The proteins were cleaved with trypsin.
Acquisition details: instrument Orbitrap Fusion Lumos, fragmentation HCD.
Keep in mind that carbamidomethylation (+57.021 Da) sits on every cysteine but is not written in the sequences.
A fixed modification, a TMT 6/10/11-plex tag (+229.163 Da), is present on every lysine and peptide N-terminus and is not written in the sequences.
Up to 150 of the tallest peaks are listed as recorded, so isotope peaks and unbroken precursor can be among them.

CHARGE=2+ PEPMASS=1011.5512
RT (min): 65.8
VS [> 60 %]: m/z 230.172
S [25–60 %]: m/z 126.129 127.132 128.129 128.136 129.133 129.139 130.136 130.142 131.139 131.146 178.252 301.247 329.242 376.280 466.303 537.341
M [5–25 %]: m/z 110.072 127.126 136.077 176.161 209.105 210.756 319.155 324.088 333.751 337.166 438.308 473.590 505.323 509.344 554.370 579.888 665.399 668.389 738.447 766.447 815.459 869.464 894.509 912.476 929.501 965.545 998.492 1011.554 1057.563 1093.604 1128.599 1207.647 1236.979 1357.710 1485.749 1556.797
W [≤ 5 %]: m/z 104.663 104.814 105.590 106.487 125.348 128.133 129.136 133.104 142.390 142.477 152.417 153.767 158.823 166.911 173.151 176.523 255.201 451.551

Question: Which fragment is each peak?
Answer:
110.072	imm. H
126.129	reporter ion
127.126	reporter ion
127.132	reporter ion
128.129	reporter ion
128.133	reporter ion
128.136	reporter ion
129.133	reporter ion
129.136	reporter ion
129.139	reporter ion
130.136	reporter ion
130.142	reporter ion
131.139	reporter ion
131.146	reporter ion
136.077	imm. Y
209.105	internal HA
230.172	whole tag
301.247	a1
329.242	b1
337.166	internal HAQ
376.280	y1
438.308	a2
466.303	b2
505.323	y2
509.344	a3
537.341	b3
665.399	b4
668.389	y3
766.447	b5
815.459	y4
894.509	b6
912.476	y5-NH3
929.501	y5
965.545	b7
1011.554	parent++
1057.563	y6
1093.604	b8
1128.599	y7
1207.647	b9
1357.710	y9
1556.797	y11

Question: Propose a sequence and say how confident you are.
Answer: {"VHAQTQAQNFYEK": "99%"}

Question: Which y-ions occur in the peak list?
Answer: y1, y2, y3, y4, y5, y6, y7, y9 and y11.

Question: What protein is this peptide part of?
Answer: GCN5-related N-acetyltransferase (Dhaf_3245, B8G1L1), residues 106 to 118.

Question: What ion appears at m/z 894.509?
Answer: m/z 894.509 is labelled b6, which refers to the first 6 residues (VHAQTQ), charge 1+.